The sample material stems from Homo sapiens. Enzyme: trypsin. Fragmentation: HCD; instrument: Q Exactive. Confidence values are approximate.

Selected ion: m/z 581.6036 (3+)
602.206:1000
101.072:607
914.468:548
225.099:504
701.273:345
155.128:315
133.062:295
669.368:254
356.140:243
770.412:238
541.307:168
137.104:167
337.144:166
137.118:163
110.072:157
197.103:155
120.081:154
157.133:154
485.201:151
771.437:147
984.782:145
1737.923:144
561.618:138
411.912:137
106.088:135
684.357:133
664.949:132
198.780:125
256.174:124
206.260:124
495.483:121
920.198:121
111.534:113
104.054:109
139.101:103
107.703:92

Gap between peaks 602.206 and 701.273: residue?
The interval measures 99.067 and matches valine (V), residue mass 99.068.

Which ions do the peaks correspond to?
mz,ion
155.13,y1
541.31,y5
669.37,y6
770.41,y7
914.47,y9
225.10,b2
356.14,b3
602.21,b5
701.27,b6
137.12,y1-H2O
197.10,a2
101.07,immonium Q
104.05,immonium M
110.07,immonium H

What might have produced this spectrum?
1. SHMMDVQGSTQDSAIK[+8.0142] (99%)

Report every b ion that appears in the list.
b2, b3, b5 and b6.

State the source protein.
Protein disulfide-isomerase A4 (PDIA4, P13667), residues 371 to 386.

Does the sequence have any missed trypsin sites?
None were missed.